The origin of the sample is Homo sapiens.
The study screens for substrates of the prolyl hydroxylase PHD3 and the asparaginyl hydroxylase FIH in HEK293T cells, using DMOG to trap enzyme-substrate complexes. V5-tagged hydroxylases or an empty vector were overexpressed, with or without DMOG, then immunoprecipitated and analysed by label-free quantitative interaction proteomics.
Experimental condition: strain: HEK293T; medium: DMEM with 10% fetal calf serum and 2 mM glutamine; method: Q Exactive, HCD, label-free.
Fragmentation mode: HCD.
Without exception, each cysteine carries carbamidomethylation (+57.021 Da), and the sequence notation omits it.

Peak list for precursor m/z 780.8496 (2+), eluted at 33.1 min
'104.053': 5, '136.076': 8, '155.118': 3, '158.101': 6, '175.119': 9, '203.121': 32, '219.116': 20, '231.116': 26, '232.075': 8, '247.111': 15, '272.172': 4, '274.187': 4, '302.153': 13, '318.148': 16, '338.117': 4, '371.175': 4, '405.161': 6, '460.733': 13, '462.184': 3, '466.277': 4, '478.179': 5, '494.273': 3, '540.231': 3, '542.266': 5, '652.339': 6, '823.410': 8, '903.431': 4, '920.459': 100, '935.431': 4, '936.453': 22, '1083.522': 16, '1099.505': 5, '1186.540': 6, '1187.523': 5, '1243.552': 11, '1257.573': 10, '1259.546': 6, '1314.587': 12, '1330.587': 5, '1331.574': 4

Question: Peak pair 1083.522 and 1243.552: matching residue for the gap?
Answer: Gap: 160.030 | Match: cysteine (C) with carbamidomethylation | Residue mass: 160.031

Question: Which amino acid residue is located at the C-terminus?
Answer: R = arginine.

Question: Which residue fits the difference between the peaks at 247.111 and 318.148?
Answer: A residue mass of 71.037, that of alanine (A), matches the observed gap of 71.037.

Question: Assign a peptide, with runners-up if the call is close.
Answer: M(+15.99)VACYPGNGTGYVR (confident, 99%)

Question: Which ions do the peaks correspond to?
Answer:
920.459 y9+
219.116 a2+
1083.522 y10+
318.148 b3+
247.111 b2+
460.733 y9++
1314.587 y12+
1243.552 y11+
175.119 y1+
136.076 imm(Y)
823.410 y8+
232.075 int. AC
652.339 y6+
542.266 y10++
478.179 b4+
104.053 imm(M)
903.431 y9-NH3+
274.187 y2+
494.273 y4+